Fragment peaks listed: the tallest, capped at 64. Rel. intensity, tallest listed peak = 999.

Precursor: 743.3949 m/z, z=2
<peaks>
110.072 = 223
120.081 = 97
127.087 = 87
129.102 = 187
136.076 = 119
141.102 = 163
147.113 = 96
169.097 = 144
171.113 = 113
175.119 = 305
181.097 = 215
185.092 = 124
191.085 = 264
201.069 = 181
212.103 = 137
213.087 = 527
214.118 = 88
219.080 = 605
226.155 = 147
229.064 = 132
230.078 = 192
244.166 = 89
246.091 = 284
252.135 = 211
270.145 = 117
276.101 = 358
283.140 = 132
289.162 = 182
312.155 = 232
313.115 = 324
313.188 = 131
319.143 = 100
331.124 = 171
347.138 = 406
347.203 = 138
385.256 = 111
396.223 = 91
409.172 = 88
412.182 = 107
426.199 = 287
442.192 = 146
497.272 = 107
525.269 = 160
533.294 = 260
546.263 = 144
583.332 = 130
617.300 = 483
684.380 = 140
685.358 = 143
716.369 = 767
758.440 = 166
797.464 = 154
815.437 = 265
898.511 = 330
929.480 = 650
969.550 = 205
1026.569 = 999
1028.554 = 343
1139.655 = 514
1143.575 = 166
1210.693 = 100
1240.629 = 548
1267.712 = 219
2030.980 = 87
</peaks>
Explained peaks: y1 175.119 | y3 347.203 | y5 583.332 | y6 684.380 | y7 797.464 | y8 898.511 | y9 969.550 | y10 1026.569 | y11 1139.655 | y12 1210.693 | y13 1267.712 | b2 219.080 | b3 276.101 | b4 347.138 | b13 1240.629 | b2-18 201.069 | b3-64 212.103 | b4-64 283.140 | b5-64 396.223 | a2 191.085 | a4 319.143 | int(AGAL) 313.188 | immonium H 110.072
Call: M(ox)AGALGATLTHVTAR
Match confidence: 99%
Modifications: oxidation on M1
Molecular formula: C62H108N20O20S
Calculated monoisotopic mass: 1484.7769 Da
Precursor mass error: -1.1 ppm
Explained intensity: 43%
Residues whose order the peaks leave open: M1-A2, H11-V12

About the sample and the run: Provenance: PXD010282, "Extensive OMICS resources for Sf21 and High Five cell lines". Species listed for the study: Spodoptera frugiperda and Trichoplusia ni. Recorded for this sample: strain: Sf21; material: cells; extract: tryptic peptides, high pH reversed-phase prefractionated; method: MaxQuant Andromeda peak list, HCD FTMS. The protease here was trypsin. Fragments with a clear isotope pattern were recalculated as singly charged ions.